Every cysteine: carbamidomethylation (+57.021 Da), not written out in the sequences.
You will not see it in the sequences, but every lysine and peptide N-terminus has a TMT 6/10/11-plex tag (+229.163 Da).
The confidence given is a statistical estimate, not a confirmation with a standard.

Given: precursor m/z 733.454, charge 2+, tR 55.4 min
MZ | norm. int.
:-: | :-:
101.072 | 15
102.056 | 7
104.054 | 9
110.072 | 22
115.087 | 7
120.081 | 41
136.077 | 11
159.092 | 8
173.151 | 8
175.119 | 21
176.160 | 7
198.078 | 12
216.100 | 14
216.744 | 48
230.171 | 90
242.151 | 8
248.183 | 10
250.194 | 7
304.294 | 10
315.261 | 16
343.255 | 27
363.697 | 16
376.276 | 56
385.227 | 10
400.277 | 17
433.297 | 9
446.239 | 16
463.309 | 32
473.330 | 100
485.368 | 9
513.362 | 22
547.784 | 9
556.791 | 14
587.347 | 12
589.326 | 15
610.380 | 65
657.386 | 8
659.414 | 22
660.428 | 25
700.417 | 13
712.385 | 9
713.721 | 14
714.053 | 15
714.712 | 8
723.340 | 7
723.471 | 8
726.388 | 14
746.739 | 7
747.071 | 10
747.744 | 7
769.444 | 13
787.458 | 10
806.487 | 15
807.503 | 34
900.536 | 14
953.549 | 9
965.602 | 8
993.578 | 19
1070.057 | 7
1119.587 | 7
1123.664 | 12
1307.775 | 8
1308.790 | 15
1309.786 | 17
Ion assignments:
376.28,y1 +K
473.33,y2 +P
659.41,y3 +W
806.49,y4 +F
953.55,y5 +F
1123.66,y7 +GL
343.26,b1 +I
400.28,b2 +G
513.36,b3 +L
660.43,b4 +F
807.50,b5 +F
993.58,b6 +W
315.26,a1
485.37,a3
120.08,imm. F
159.09,imm. W
230.17,whole tag
Call: IGLFFWPK, firm
Elemental formula: C70[13C]8H114N12[15N]2O13
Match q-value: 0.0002
Precursor neutral mass: 1464.893 Da

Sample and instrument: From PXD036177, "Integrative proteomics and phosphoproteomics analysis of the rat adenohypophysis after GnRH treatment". Derived from Rattus norvegicus. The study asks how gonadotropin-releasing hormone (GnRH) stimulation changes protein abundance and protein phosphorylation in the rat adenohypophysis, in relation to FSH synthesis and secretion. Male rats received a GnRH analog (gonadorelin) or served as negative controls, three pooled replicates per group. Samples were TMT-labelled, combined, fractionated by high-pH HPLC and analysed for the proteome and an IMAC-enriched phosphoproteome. Conditions of this sample: material: adenohypophysis; multiplexed conditions: negative control and GnRH (gonadorelin) treated. Enzyme: trypsin. Instrument and fragmentation method: Q Exactive HF, HCD.